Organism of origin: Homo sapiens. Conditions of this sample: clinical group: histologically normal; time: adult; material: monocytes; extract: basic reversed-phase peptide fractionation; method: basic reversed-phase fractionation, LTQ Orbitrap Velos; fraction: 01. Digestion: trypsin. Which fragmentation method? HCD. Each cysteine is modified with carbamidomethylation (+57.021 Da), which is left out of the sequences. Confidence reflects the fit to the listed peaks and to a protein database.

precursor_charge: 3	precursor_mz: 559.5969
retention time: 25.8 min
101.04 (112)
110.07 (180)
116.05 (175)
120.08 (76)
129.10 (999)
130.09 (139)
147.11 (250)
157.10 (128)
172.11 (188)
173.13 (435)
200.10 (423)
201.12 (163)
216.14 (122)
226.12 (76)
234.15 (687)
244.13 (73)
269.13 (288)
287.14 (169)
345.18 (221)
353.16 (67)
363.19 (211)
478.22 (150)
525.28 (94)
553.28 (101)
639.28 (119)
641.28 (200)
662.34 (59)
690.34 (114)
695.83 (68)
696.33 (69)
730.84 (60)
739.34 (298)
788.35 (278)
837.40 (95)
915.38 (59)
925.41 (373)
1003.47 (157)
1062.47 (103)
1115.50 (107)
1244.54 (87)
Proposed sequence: [+43.0058]-GVSLTNHHFYDESK
Probability correct: 99%
Runners-up: n/a
Modifications: carbamylation on the N-terminus | Formula: C73H105N21O25 | Mass error: +5.9 ppm | Intensity explained: 83% | Bonds covered: 12 of 13 | Neutral mass: 1675.769 Da | Order not fixed by the main ion series: T5-N6
Fragment matches: b1 101.04, immonium H 110.07, immonium F 120.08, y1-18 129.10, y1-17 130.09, y1 147.11, a2 172.11, internal SL-28 173.13, b2 200.10, internal SL 201.12, y2-18 216.14, y2 234.15, b3-18 269.13, b3 287.14, y3-18 345.18, internal TNH 353.16, y3 363.19, y4 478.22, y10^2 639.28, y5 641.28, y11^2 695.83, y11^2+i 696.33, y12-17^2 730.84, y12^2 739.34, y6 788.35, y7 925.41, y8 1062.47